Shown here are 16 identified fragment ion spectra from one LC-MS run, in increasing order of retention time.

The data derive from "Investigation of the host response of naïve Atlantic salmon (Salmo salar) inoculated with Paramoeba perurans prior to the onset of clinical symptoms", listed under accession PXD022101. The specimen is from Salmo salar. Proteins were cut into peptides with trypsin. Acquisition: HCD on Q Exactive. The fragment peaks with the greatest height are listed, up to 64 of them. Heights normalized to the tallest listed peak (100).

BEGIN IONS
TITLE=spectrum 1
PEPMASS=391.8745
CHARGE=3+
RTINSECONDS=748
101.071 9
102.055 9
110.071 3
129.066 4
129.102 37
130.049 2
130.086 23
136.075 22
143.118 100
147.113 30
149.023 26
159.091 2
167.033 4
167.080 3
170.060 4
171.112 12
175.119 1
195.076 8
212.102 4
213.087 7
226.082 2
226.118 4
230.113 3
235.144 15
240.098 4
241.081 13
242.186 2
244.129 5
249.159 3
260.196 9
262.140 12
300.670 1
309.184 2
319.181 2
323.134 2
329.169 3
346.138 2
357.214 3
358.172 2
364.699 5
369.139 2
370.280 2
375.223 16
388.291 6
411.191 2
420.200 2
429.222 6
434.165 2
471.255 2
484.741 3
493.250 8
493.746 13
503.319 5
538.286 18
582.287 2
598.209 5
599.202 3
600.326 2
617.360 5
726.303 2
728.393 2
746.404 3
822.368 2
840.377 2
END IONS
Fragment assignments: a2 = 143.118, y1-H2O = 129.102, y1 = 147.113, y1-NH3 = 130.086, y8-NH3²⁺ = 493.746, b2 = 171.112, y2 = 260.196, immonium Q = 101.071, immonium E = 102.055, y8-H2O²⁺ = 493.250, y7-H2O²⁺ = 429.222, y3 = 388.291, y5 = 617.360, y6-H2O²⁺ = 364.699, int. DK = 244.129, y4 = 503.319, y6 = 746.404, int. DKL = 357.214, y2-H2O = 242.186, y6-H2O = 728.393, y5²⁺ = 309.184, b4-NH3 = 411.191, int. NDKL = 471.255, y3-H2O = 370.280, int. NDK = 358.172, y5-NH3²⁺ = 300.670
Best match: GLQEENDKLK
Posterior probability: 0.99
Other contenders: none
Calculated monoisotopic mass: 1172.6037 Da; Share of listed intensity explained: 58%; From protein: Leucine-rich repeat-containing protein DDB_G0290503 isoform X1 (LOC106569441, A0ABM3CUI0); Position in protein: 2113-2122; Organism: Salmo salar

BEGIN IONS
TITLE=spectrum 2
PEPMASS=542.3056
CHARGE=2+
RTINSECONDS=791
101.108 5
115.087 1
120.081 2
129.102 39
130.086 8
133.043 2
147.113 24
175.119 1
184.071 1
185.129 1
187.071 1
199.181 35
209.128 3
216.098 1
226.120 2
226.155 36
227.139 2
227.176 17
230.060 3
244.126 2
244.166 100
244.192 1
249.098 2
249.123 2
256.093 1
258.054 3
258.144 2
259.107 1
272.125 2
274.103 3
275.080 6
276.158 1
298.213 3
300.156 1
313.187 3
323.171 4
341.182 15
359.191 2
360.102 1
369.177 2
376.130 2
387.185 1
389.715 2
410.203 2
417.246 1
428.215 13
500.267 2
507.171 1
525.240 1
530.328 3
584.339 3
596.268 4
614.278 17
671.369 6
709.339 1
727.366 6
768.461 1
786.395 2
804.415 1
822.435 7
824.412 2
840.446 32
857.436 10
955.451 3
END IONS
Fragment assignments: y2 = 244.166, y1-H2O = 129.102, y2-H2O = 226.155, a2 = 199.181, b8 = 840.446, y1 = 147.113, b2 = 227.176, y3-H2O = 341.182, int. DSPK = 428.215, y8 = 857.436, y1-NH3 = 130.086, b8-H2O = 822.435, y6 = 671.369, immonium K = 101.108, y5 = 584.339, int. ADS = 274.103, int. SPK = 313.187, b3 = 298.213, b5 = 500.267, y3 = 359.191, y7 = 786.395, y2-NH3 = 227.139, int. LA = 185.129, int. LADS = 387.185, int. AD = 187.071, int. LAD = 300.156, int. ADS-H2O = 256.093
Best match: LLADSPKDPK
Posterior probability: 0.99
Other contenders: none
Calculated monoisotopic mass: 1082.5972 Da; Share of listed intensity explained: 80%

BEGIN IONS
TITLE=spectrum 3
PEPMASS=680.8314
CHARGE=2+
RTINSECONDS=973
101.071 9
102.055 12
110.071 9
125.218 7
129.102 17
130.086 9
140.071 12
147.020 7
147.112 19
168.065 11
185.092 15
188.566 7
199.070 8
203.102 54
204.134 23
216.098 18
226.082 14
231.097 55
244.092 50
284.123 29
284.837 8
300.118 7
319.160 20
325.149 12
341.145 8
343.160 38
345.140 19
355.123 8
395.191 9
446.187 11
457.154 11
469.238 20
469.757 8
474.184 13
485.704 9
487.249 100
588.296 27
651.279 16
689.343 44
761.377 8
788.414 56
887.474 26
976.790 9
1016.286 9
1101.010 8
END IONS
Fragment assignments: y5 = 487.249, y8 = 788.414, b2 = 231.097, a2 = 203.102, int. EN = 244.092, y7 = 689.343, int. NEV = 343.160, int. PAD = 284.123, y6 = 588.296, y9 = 887.474, y2 = 204.134, y3 = 319.160, y5-H2O = 469.238, y1 = 147.112, b3 = 345.140, int. EN-CO = 216.098, y1-H2O = 129.102, int. EN-H2O = 226.082, b4 = 474.184, int. NEV-H2O = 325.149, immonium E = 102.055, a4 = 446.187, b4-NH3 = 457.154, y1-NH3 = 130.086, int. PADG = 341.145
Best match: TENEVVTTPADGK
Posterior probability: 0.99
Other contenders: none
Calculated monoisotopic mass: 1359.6518 Da; Share of listed intensity explained: 79%

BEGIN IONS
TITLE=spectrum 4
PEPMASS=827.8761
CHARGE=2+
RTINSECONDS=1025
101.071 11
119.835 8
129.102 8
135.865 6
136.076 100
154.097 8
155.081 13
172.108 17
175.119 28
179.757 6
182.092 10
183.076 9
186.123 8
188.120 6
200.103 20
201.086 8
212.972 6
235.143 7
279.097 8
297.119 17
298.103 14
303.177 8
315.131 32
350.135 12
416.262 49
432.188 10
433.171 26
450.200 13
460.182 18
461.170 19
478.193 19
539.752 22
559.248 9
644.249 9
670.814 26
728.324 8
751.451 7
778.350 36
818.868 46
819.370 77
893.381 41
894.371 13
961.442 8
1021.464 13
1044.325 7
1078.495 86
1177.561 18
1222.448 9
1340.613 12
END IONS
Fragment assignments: immonium Y = 136.076, y9 = 1078.495, precursor-NH3²⁺ = 819.370, y3 = 416.262, precursor-H2O²⁺ = 818.868, y7 = 893.381, y6 = 778.350, b3 = 315.131, y1 = 175.119, y11²⁺ = 670.814, y9²⁺ = 539.752, b2 = 200.103, b4-NH3 = 461.170, b4 = 478.193, b4-H2O = 460.182, y10 = 1177.561, b3-H2O = 297.119, a2 = 172.108, b3-NH3 = 298.103, a4 = 450.200, y8 = 1021.464, int. ADY = 350.135, y11 = 1340.613, a1 = 101.071, b2-H2O = 182.092, b2-NH3 = 183.076, b5-H2O = 559.248, int. GK = 186.123, int. DY = 279.097, y12²⁺ = 728.324, y2 = 303.177
Best match: QADYVGKDC[Carbamidomethyl]SDIQR
Posterior probability: 0.99
Other contenders: none
Calculated monoisotopic mass: 1653.7417 Da; Share of listed intensity explained: 83%; From protein: Fibrinogen alpha chain isoform X1 (fga, A0A1S3SBW9); Position in protein: 485-498; Organism: Salmo salar

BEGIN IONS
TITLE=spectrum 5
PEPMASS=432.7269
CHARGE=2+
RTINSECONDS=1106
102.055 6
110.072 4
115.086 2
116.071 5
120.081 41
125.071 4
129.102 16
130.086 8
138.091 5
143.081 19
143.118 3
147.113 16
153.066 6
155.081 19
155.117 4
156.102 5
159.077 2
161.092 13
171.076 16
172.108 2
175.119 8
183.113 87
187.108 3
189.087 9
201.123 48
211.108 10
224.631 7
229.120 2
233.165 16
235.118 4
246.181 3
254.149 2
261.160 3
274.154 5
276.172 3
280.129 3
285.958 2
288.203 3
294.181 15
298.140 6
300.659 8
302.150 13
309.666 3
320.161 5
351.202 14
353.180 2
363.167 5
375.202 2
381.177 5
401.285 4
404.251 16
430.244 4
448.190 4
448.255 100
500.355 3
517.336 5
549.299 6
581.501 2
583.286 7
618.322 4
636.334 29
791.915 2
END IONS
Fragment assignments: y4 = 448.255, a2 = 201.123, immonium F = 120.081, y6 = 636.334, int. PG = 155.081, y1 = 147.113, y1-H2O = 129.102, int. ST-H2O = 171.076, y2 = 294.181, y3 = 351.202, int. PGF = 302.150, int. ST-CO = 161.092, b2-H2O = 211.108, int. ST = 189.087, y1-NH3 = 130.086, y4²⁺ = 224.631, a1 = 102.055, y5 = 549.299, b3-H2O = 298.140, y6-H2O = 618.322, y4-H2O = 430.244, int. VS = 187.108, y6-H2O²⁺ = 309.666, y2-H2O = 276.172, b2 = 229.120
Best match: EVSTPGFK
Posterior probability: 0.99
Other contenders: none
Calculated monoisotopic mass: 863.4389 Da; Share of listed intensity explained: 61%; From protein: Apolipoprotein B-100 (apoba, A0A1S3SQ44); Position in protein: 3207-3214; Organism: Salmo salar

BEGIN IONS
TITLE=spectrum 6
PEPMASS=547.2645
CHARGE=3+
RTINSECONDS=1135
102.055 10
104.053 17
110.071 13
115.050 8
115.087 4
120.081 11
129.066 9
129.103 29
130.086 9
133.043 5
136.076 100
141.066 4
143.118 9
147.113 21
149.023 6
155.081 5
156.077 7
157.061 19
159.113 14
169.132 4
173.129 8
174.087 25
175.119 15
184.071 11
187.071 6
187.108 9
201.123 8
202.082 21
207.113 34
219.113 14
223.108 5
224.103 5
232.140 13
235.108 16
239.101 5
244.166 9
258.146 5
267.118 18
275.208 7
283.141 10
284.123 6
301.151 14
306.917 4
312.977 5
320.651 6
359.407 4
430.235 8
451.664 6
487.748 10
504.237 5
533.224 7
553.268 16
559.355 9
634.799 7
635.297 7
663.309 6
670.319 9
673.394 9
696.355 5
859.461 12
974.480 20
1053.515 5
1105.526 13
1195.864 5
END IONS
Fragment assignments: immonium Y = 136.076, int. AY-CO = 207.113, y1-H2O = 129.103, a2 = 174.087, y1 = 147.113, b2 = 202.082, y9 = 974.480, immonium M = 104.053, y10²⁺ = 553.268, int. AY = 235.108, b3 = 301.151, int. SV-CO = 159.113, y10 = 1105.526, y8 = 859.461, b2-H2O = 184.071, y9²⁺ = 487.748, immonium E = 102.055, b3-H2O = 283.141, y5 = 559.355, y12²⁺ = 670.319, int. SV = 187.108, y6 = 673.394, y1-NH3 = 130.086, y8²⁺ = 430.235, y2 = 275.208, y11²⁺ iso1 = 635.297, y11²⁺ = 634.799, b3-NH3 = 284.123, int. GE = 187.071, int. SVA = 258.146
Best match: NSVAYMDGENGNLKK
Posterior probability: 0.99
Other contenders: none
Calculated monoisotopic mass: 1638.7672 Da; Share of listed intensity explained: 65%

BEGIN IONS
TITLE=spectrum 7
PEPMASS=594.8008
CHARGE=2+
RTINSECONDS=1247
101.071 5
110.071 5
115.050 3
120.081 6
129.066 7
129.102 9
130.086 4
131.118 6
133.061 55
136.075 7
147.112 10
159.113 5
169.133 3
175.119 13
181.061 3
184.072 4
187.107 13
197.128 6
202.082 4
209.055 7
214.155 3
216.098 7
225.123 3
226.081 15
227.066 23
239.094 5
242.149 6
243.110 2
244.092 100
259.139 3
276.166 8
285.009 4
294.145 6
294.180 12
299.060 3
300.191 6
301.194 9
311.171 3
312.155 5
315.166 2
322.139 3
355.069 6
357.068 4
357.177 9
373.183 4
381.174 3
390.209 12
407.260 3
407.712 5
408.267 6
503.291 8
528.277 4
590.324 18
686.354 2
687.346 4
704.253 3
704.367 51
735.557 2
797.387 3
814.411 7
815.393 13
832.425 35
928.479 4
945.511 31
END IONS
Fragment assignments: b2 = 244.092, y6 = 704.367, y7 = 832.425, y8 = 945.511, b2-NH3 = 227.066, y5 = 590.324, b2-H2O = 226.081, y7-NH3 = 815.393, y1 = 175.119, y3 = 390.209, b3 = 357.177, y4 = 503.291, y2 = 276.166, y7-H2O = 814.411, a2 = 216.098, int. QL = 242.149, immonium Q = 101.071, y7-H2O²⁺ = 407.712, y6-NH3 = 687.346, int. NS = 202.082, int. NS-H2O = 184.072, y8-NH3 = 928.479, y3-NH3 = 373.183, y9-H2O²⁺ = 528.277, int. QL-CO = 214.155, y2-NH3 = 259.139, int. QN = 243.110, y6-H2O = 686.354, int. NSL = 315.166
Best match: DQLQNSLNTR
Posterior probability: 0.99
Other contenders: none
Calculated monoisotopic mass: 1187.5895 Da; Share of listed intensity explained: 63%

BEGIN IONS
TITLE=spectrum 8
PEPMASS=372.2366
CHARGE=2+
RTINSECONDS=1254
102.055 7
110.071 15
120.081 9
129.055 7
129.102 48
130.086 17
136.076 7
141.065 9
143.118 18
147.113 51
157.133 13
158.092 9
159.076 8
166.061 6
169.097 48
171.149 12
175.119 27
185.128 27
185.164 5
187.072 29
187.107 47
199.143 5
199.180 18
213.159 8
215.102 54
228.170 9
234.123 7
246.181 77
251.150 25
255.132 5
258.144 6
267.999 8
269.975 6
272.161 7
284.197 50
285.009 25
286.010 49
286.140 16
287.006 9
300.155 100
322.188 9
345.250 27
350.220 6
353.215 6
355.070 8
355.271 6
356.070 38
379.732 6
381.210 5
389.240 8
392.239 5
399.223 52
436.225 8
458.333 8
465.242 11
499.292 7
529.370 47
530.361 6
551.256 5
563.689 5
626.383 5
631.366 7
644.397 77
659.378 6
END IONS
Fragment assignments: int. DAL = 300.155, y6 = 644.397, y2 = 246.181, b2 = 215.102, b4 = 399.223, y1 = 147.113, int. ALV = 284.197, y1-H2O = 129.102, a2 = 187.107, y5 = 529.370, y3 = 345.250, y1-NH3 = 130.086, b3 = 286.140, y2-H2O = 228.170, y4 = 458.333, a3 = 258.144, y6-H2O = 626.383, b4-H2O = 381.210
Best match: VDALVVK
Posterior probability: 0.99
Other contenders: none
Calculated monoisotopic mass: 742.4589 Da; Share of listed intensity explained: 55%

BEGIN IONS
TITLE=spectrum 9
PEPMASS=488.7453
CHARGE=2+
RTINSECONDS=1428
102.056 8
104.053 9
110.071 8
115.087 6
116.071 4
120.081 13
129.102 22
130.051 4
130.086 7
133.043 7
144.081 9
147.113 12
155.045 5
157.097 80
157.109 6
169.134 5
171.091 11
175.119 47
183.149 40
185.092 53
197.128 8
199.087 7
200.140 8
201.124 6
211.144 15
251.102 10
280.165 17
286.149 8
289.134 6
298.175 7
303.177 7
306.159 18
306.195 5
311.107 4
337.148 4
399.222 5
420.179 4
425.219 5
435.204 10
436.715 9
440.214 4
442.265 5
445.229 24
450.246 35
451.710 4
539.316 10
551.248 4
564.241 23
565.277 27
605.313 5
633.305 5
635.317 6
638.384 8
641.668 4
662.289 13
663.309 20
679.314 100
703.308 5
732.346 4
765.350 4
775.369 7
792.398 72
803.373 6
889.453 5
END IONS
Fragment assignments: y5 = 679.314, a2 = 157.097, y6 = 792.398, b2 = 185.092, y1 = 175.119, int. PL-CO = 183.149, y3 = 450.246, y4 = 565.277, y7²⁺ = 445.229, b3-H2O = 280.165, int. PL = 211.144, immonium F = 120.081, y5-NH3 = 662.289, y7-NH3²⁺ = 436.715, y2-NH3 = 286.149, y2 = 303.177, b3 = 298.175, y6-NH3 = 775.369, y1-H2O = 157.109, y7 = 889.453, int. PLND = 440.214
Best match: SPLNDFQR
Posterior probability: 0.99
Other contenders: none
Calculated monoisotopic mass: 975.4774 Da; Share of listed intensity explained: 64%; From protein: Hepatocyte growth factor-like protein (LOC106582772, A0A1S3P228); Position in protein: 22-29; Organism: Salmo salar

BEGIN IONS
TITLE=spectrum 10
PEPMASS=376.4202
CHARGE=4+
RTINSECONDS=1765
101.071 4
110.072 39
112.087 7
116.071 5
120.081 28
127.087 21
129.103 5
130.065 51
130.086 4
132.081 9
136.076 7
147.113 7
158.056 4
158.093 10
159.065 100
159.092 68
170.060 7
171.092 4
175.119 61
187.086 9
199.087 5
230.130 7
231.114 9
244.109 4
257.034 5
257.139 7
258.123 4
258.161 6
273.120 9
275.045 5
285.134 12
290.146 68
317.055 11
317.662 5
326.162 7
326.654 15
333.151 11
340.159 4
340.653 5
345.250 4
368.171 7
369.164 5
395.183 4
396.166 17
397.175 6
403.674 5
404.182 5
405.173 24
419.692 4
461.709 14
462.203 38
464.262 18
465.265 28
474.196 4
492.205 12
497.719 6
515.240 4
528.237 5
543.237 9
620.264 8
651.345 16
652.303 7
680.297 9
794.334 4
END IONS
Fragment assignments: immonium W = 159.092, y2 = 290.146, y1 = 175.119, immonium H = 110.072, b7-NH3²⁺ = 462.203, immonium F = 120.081, y3 = 405.173, b3-NH3 = 396.166, b7-H2O²⁺ = 461.709, int. FH = 285.134, y4 = 492.205, y1-NH3 = 158.093, b5-NH3 = 680.297, y2-NH3 = 273.120, b4-NH3 = 543.237, y6 = 620.264, immonium R-NH3 = 112.087, int. FH-CO = 257.139, b8-NH3²⁺ = 497.719, y7²⁺ = 403.674, b5-NH3²⁺ = 340.653, int. FHWG = 528.237, y4-H2O = 474.196, b3-H2O = 395.183, b2-H2O = 258.123, a1 = 101.071, b5-H2O²⁺ = 340.159, int. WG = 244.109
Best match: QFHFHWGASDDR
Posterior probability: 0.99
Other contenders: none
Calculated monoisotopic mass: 1501.6487 Da; Share of listed intensity explained: 53%

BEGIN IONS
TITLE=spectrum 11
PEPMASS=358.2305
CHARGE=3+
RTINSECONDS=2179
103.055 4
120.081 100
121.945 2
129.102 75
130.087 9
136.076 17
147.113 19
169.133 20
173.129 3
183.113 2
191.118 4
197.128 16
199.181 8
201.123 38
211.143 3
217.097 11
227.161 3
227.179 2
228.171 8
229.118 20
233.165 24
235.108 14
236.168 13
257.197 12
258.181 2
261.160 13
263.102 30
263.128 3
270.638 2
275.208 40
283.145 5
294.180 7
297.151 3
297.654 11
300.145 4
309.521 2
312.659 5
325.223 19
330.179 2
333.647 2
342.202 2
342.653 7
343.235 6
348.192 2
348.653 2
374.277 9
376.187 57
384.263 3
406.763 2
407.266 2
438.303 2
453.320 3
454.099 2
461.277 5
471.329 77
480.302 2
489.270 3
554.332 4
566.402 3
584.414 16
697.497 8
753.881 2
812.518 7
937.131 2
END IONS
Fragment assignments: immonium F = 120.081, y4 = 471.329, y1-H2O = 129.102, b3 = 376.187, y2 = 275.208, int. DL-CO = 201.123, int. FD = 263.102, a2 = 233.165, int. DL = 229.118, int. PV-CO = 169.133, y1 = 147.113, int. PVK = 325.223, y5 = 584.414, int. PV = 197.128, int. FD-CO = 235.108, y4²⁺ = 236.168, b2 = 261.160, y2-H2O = 257.197, y1-NH3 = 130.087, y3 = 374.277, y6 = 697.497, int. VK = 228.171, y7 = 812.518, a4 = 461.277, y4-H2O = 453.320, b4 = 489.270, int. LP = 211.143, int. DLL = 342.202, y2-NH3 = 258.181, a3 = 348.192, y8²⁺ = 480.302, y7²⁺ = 406.763
Best match: IFDLLPVKK
Posterior probability: 0.99
Other contenders: none
Calculated monoisotopic mass: 1071.6692 Da; Share of listed intensity explained: 83%; From protein: Alpha-2-macroglobulin (LOC106612537, A0ABM3FAY5); Position in protein: 634-642; Organism: Salmo salar

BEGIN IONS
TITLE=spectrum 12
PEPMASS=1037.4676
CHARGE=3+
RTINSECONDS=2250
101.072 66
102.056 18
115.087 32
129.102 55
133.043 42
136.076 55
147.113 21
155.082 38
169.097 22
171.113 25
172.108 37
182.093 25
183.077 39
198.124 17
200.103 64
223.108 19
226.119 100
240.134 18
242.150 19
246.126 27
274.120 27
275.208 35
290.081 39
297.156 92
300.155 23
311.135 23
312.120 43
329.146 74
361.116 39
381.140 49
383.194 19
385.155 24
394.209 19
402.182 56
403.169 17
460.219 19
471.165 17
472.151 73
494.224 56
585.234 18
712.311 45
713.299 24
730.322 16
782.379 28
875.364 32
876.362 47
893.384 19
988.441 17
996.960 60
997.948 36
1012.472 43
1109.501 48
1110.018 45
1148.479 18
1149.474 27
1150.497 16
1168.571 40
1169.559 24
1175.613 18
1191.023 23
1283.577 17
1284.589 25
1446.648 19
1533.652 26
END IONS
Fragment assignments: int. PQ = 226.119, int. QPA = 297.156, b3 = 329.146, b4-NH3 = 472.151, a1 = 101.072, b2 = 200.103, y17²⁺ = 996.960, int. C[Carbamidomethyl]LQ = 402.182, immonium Y = 136.076, y1-H2O = 129.102, y19²⁺ = 1109.501, b7-NH3 = 876.362, b6-H2O = 712.311, b3-NH3 = 312.120, y8 = 1012.472, immonium C(cam) = 133.043, y10 = 1168.571, b2-NH3 = 183.077, int. AEC[Carbamidomethyl] = 361.116, int. EC[Carbamidomethyl] = 290.081, a2 = 172.108, y2 = 275.208, b7-H2O = 875.364, y6 = 782.379, int. C[Carbamidomethyl]L-CO = 246.126, int. C[Carbamidomethyl]L = 274.120, b2-H2O = 182.093, y11 iso1 = 1284.589, b6-NH3 = 713.299, y20²⁺ = 1191.023, b3-H2O = 311.135, int. PA = 169.097, y1 = 147.113, int. LQ = 242.150, y12 = 1446.648, int. PAQY = 460.219, b7 = 893.384, int. PQPA = 394.209, b5-NH3 = 585.234, immonium E = 102.056, int. PQ-CO = 198.124, y17-NH3²⁺ = 988.441, b4-H2O = 471.165, y11 = 1283.577, b6 = 730.322
Best match: QAEC[Carbamidomethyl]LQYPQPAQYSYDGVTEFC[Carbamidomethyl]AEKK
Posterior probability: 0.90
Other contenders: none
Calculated monoisotopic mass: 3109.3797 Da; Share of listed intensity explained: 76%; From protein: Saxitoxin and tetrodotoxin-binding protein 2 (LOC106604696, A0A1S3RTD1); Position in protein: 162-187; Organism: Salmo salar

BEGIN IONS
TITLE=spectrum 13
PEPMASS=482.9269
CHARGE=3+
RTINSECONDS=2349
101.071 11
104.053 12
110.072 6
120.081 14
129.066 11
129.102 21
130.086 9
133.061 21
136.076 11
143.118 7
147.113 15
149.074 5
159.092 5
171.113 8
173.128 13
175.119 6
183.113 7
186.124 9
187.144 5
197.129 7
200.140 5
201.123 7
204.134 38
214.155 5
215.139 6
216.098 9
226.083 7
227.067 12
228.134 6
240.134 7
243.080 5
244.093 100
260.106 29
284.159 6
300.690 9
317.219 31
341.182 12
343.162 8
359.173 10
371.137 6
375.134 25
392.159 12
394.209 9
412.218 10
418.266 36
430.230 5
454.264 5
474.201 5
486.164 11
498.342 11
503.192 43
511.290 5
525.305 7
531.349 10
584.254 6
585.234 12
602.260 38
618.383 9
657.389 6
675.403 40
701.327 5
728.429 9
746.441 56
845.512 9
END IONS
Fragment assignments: b2 = 244.093, y8 = 746.441, b4 = 503.192, y7 = 675.403, y2 = 204.134, b5 = 602.260, y4 = 418.266, y3 = 317.219, int. QM = 260.106, b3 = 375.134, y1-H2O = 129.102, y1 = 147.113, b2-NH3 = 227.067, immonium M = 104.053, b5-NH3 = 585.234, immonium Q = 101.071, b4-NH3 = 486.164, int. AG = 129.066, int. MQV = 359.173, y5 = 531.349, y2-H2O = 186.124, y6-H2O²⁺ = 300.690, y6 = 618.383, y1-NH3 = 130.086, a2 = 216.098, y9 = 845.512, y8-H2O = 728.429, int. VA = 171.113, int. LT-H2O = 197.129, int. VA-CO = 143.118, y4-NH3²⁺ = 201.123, b2-H2O = 226.083, int. LT = 215.139, b5-H2O = 584.254, y7-H2O = 657.389, int. QV = 228.134, int. LT-CO = 187.144, int. QV-CO = 200.140, b6 = 701.327
Best match: DQMQVVAGSLTLGK
Posterior probability: 0.99
Other contenders: none
Calculated monoisotopic mass: 1445.7548 Da; Share of listed intensity explained: 77%; From protein: trypsin (habp2, A0A1S3N3C0); Position in protein: 433-446; Organism: Salmo salar

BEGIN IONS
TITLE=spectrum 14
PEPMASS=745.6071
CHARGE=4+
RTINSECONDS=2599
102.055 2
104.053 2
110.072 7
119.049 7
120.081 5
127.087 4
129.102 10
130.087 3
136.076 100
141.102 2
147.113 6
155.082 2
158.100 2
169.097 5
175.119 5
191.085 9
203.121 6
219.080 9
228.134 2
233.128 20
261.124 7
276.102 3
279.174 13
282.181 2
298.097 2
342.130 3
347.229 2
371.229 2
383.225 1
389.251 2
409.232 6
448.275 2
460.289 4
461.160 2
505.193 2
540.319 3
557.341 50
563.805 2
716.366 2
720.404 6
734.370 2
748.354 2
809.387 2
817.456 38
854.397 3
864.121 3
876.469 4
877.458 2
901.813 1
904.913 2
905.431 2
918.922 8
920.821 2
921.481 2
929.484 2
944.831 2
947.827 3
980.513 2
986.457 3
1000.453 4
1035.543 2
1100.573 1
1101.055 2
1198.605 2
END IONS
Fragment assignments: immonium Y = 136.076, y5 = 557.341, y7 = 817.456, int. YP-CO = 233.128, y5²⁺ = 279.174, b15²⁺ = 918.922, int. YP = 261.124, immonium H = 110.072, y7²⁺ = 409.232, y6 = 720.404, y1 = 175.119, int. PA = 169.097, y4 = 460.289, b16²⁺ = 1000.453, b14²⁺ = 854.397, y5-NH3 = 540.319, int. PDE = 342.130, y3 = 389.251, int. YHC[Carbamidomethyl] = 461.160, immonium M = 104.053, int. HC[Carbamidomethyl] = 298.097, b12²⁺ = 748.354, int. PAL = 282.181, int. PA-CO = 141.102, b3 = 371.229, int. PDEY = 505.193, y8 = 980.513, immonium E = 102.055, b7 = 809.387
Best match: KLEYGSMLIYHC[Carbamidomethyl]PDEYYPYPALTR
Posterior probability: 0.99
Other contenders: none
Calculated monoisotopic mass: 2978.3983 Da; Share of listed intensity explained: 73%; From protein: C3/C5 convertase (LOC106602980, A0A1S3RH23); Position in protein: 47-70; Organism: Salmo salar
Further peaks fit a co-eluting peptide: M[Oxidation]AGLGLYGHYVRPHVGTYLDEAITSIK (4+, m/z 745.13): y1 = 147.113, b2 = 219.080, b3 = 276.102, y3 = 347.229, y4 = 448.275, y8 = 876.469

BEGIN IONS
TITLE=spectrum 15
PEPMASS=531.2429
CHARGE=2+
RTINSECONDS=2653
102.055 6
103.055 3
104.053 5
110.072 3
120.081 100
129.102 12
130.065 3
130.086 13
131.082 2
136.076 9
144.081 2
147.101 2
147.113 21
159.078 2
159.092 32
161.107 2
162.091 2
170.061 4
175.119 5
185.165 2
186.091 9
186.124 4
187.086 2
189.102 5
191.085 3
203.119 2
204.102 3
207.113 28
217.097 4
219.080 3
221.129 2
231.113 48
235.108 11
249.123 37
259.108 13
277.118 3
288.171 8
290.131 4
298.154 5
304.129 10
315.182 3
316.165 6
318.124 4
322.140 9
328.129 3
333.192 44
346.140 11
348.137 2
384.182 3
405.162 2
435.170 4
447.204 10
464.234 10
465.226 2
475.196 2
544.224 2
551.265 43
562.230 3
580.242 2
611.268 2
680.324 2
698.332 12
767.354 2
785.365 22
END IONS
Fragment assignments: immonium F = 120.081, y2 = 333.192, y4 = 551.265, a2 = 249.123, immonium W = 159.092, int. FS-CO = 207.113, y6 = 785.365, y1 = 147.113, b2-H2O = 259.108, y1-NH3 = 130.086, y5 = 698.332, y1-H2O = 129.102, int. FS = 235.108, b3-H2O = 346.140, int. SFS-H2O = 304.129, y3 = 464.234, y3-NH3 = 447.204, int. SFS = 322.140, y2-NH3 = 316.165, a1 = 102.055, immonium M = 104.053, int. FS-H2O = 217.097, int. SM = 219.080, y6-H2O²⁺ = 384.182, y2-H2O = 315.182, int. SM-CO = 191.085, b2 = 277.118, int. SMW = 405.162, y5-H2O = 680.324, b5-H2O = 580.242, y6-H2O = 767.354
Best match: EFSFSMWK
Posterior probability: 0.99
Other contenders: none
Calculated monoisotopic mass: 1060.4688 Da; Share of listed intensity explained: 76%; From protein: Complement C5 isoform X1 (c5, A0A1S3PRG9); Position in protein: 1079-1086; Organism: Salmo salar

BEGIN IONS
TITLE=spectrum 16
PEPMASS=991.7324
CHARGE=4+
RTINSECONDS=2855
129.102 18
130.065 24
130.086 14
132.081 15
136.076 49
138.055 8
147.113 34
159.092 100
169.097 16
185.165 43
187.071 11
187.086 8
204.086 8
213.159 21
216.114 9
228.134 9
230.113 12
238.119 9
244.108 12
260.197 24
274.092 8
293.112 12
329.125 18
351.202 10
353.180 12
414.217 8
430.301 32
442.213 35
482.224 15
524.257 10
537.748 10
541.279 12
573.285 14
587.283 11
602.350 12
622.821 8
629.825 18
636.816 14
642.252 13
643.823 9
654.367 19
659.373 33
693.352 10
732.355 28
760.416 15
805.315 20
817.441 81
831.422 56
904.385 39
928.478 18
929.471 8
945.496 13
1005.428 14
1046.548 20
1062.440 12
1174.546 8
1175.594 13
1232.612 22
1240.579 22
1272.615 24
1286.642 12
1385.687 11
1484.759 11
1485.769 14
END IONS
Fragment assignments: immonium W = 159.092, y9 = 817.441, b15-NH3²⁺ = 831.422, immonium Y = 136.076, a2 = 185.165, int. LPAC[Carbamidomethyl] = 442.213, y1 = 147.113, y7 = 659.373, y4 = 430.301, int. PEKDYV = 732.355, y2 = 260.197, y13 = 1232.612, y24²⁺ = 1240.579, b2 = 213.159, y11 = 1046.548, b6 = 654.367, y10-NH3 = 928.478, int. PAC[Carbamidomethyl] = 329.125, y1-H2O = 129.102, int. PA = 169.097, int. PPGTE = 482.224, y8 = 760.416, b13 iso1 = 1485.769, y1-NH3 = 130.086, y10 = 945.496, y12 = 1175.594, int. PPGTEC[Carbamidomethyl] = 642.252, y6 = 602.350, b11 = 1286.642, int. PPGT = 353.180, int. TQ = 230.113, int. GW = 244.108, b5 = 541.279, int. GE = 187.071, b13 = 1484.759, int. VPPG = 351.202, b12²⁺ = 693.352, b11²⁺ = 643.823, int. GW-CO = 216.114
Best match: VLPAC[Carbamidomethyl]LPEKDYVVPPGTEC[Carbamidomethyl]YVTGWGETQGTGGDGLLK
Posterior probability: 0.90
Other contenders: none
Calculated monoisotopic mass: 3962.9070 Da; Share of listed intensity explained: 73%; From protein: Plasminogen (plg, A0A1S3S8H0); Position in protein: 675-711; Organism: Salmo salar